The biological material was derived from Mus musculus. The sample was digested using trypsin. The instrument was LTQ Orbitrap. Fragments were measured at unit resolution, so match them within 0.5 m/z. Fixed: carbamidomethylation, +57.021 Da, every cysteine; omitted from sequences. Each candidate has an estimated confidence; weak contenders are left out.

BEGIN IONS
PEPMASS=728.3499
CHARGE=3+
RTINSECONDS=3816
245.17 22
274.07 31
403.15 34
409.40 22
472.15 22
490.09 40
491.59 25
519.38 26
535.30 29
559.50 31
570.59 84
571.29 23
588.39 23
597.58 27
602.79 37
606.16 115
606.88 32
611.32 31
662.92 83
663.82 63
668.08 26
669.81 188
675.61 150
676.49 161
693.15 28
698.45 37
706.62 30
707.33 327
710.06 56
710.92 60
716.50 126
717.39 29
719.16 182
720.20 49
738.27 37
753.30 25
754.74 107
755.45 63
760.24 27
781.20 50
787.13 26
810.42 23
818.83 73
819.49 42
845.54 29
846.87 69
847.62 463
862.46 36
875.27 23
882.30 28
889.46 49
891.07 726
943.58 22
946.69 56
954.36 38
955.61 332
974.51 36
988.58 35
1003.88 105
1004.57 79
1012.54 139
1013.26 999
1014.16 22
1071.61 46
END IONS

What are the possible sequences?
SADESGQALLAASHYASDEVR(+6), 99%

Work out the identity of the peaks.
1013.26 is y19++; 891.07 is y17++; 847.62 is y16++; 955.61 is y18++; 669.81 is b14++; 719.16 is y13++; 606.16 is y11++; 754.74 is y14++; 1003.88 is y19-H2O++; 570.59 is y10++; 662.92 is y12++; 490.09 is b5; 403.15 is b4; 611.32 is y5; 274.07 is b3; 845.54 is y7; 409.40 is y3; 472.15 is b5-H2O

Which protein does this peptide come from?
Spectrin alpha chain, non-erythrocytic 1 (Sptan1, P16546), residues 419 to 439.